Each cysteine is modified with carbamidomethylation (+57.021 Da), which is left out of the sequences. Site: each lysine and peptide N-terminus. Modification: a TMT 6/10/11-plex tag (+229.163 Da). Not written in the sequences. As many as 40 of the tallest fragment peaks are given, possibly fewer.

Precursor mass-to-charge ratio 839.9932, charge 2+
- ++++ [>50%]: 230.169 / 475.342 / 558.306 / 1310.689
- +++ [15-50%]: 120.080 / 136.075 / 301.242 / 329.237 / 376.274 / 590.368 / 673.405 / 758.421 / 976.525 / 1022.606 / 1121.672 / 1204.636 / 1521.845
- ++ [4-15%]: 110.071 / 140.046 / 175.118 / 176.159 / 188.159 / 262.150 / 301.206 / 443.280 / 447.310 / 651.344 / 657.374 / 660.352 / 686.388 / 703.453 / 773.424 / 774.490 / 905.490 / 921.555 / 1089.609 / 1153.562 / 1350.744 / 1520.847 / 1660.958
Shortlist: {"VNDVTFALDVK": "very high, 99%"}
Elemental formula: C71[13C]8H129N15[15N]2O22 | Matched intensity: 65% | Organism: Nematostella vectensis
Fragment annotation: [(230.17, "cleaved tag"), (475.34, "y(2)"), (558.31, "b(3)"), (376.27, "y(1)"), (1204.64, "b(9)"), (329.24, "b(1)"), (120.08, "immonium F"), (1121.67, "y(8)"), (976.53, "b(7)"), (301.24, "a(1)"), (590.37, "y(3)"), (1022.61, "y(7)"), (758.42, "b(5)"), (657.37, "b(4)"), (905.49, "b(6)"), (774.49, "y(5)"), (703.45, "y(4)"), (921.56, "y(6)"), (443.28, "b(2)"), (1350.74, "y(10)"), (1089.61, "b(8)")]

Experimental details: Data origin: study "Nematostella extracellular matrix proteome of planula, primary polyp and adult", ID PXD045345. The sample is from Nematostella vectensis. Conditions of this sample: material: decellularized mesoglea (extracellular matrix). Peptides were produced with trypsin as the protease. The instrument was Q Exactive.